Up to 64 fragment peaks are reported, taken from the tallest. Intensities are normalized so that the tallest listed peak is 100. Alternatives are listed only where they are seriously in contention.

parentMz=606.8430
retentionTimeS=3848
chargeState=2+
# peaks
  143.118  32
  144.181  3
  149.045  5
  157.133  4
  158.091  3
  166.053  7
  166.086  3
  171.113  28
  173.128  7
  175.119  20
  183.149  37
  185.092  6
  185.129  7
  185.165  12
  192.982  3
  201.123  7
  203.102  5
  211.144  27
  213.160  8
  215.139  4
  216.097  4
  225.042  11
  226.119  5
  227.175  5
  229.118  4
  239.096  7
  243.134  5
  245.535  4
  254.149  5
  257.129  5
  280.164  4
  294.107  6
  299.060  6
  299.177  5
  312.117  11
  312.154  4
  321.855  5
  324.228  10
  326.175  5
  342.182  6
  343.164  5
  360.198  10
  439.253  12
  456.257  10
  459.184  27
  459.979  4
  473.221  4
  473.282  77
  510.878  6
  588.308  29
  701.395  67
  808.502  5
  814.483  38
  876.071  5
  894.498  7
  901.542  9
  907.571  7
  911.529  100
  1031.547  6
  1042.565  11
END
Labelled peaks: y1 +R = 175.119 | y3 +GQ = 360.198 | y4 +L = 473.282 | y5 +D = 588.308 | y6 +L = 701.395 | y7 +L = 814.483 | y8 +P = 911.529 | y9 +M = 1042.565 | b2 +AV = 171.113 | y1-NH3 = 158.091 | y4-NH3 = 456.257 | y8-NH3 = 894.498 | a2 = 143.118 | internal-PL-CO = 183.149 | internal-LD-CO = 201.123 | internal-PL = 211.144 | internal-LL = 227.175 | internal-LD = 229.118 | internal-PLL = 324.228 | internal-MPL = 342.182 | internal-PLLD = 439.253
Proposed sequence: AVMPLLDLGQR [0.99]
Modifications: none
Precursor mass error: +1.5 ppm
Share of listed intensity explained: 69%
Backbone bonds with an ion: 8 of 10
Observed mass: 1211.671 Da
Residues whose order the peaks leave open: A1-V2, G9-Q10

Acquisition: Organism(s): Madurella mycetomatis. Sample conditions: strain: MM55; material: mycelia; treatment: iron limitation; time: 7 days; medium: iron-deplete yeast nitrogen base with glucose and glutamine, pH 6.5; extract: SDS lysate, FASP tryptic digest. The digesting enzyme was trypsin. Acquired on Q Exactive with HCD.